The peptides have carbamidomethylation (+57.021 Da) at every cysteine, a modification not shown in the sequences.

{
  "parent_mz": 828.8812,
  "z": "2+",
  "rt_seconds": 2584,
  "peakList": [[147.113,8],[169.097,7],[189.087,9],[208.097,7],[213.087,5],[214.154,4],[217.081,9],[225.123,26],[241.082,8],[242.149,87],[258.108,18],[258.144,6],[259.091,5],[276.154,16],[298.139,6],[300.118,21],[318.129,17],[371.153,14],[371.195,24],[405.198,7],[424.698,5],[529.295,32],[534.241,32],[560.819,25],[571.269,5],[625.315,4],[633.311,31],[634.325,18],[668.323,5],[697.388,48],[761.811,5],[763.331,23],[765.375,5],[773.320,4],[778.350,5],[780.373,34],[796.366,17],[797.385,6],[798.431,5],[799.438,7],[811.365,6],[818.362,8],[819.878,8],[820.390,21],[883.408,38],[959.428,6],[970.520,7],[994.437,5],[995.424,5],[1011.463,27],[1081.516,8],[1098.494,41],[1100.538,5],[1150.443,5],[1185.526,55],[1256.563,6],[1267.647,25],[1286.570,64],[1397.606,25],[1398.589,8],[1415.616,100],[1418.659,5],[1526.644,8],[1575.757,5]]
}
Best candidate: LQETSSQSYVEEQ[Deamidated]K - very strong, 99%
Modifications: deamidation on Q13; Formula: C69H109N17O30; Theoretical neutral mass: 1655.7526 Da; Precursor mass error: -2.9 ppm; Share of listed intensity explained: 66%; Protein match: Protein KRI1 homolog (KRI1, Q8N9T8); Taxon: Homo sapiens; Neutral mass: 1655.748 Da; Order not shown by the fragments: L1-Q2
Peak assignments: 147.11 y1, 276.15 y2, 405.20 y3, 534.24 y4, 633.31 y5, 796.37 y6, 883.41 y7, 1011.46 y8, 1098.49 y9, 1185.53 y10, 1286.57 y11, 1415.62 y12, 242.15 b2, 371.20 b3, 258.14 y2-H2O, 994.44 y8-NH3, 1397.61 y12-H2O, 1398.59 y12-NH3, 1526.64 y13-NH3, 763.33 y13-H2O^2, 225.12 b2-NH3, 214.15 a2, 819.88 parent-H2O^2, 189.09 internal-TS, 241.08 internal-EE-H2O, 258.11 internal-QE, 259.09 internal-EE, 300.12 internal-ETS-H2O, 318.13 internal-ETS

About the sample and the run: Taxon: Homo sapiens. Conditions of this sample: strain: NB4; material: cells; medium: RPMI-1640; method: label-free nanoLC-MS/MS, Q Exactive, Top10 HCD. Cleaved with trypsin. Fragmented by HCD.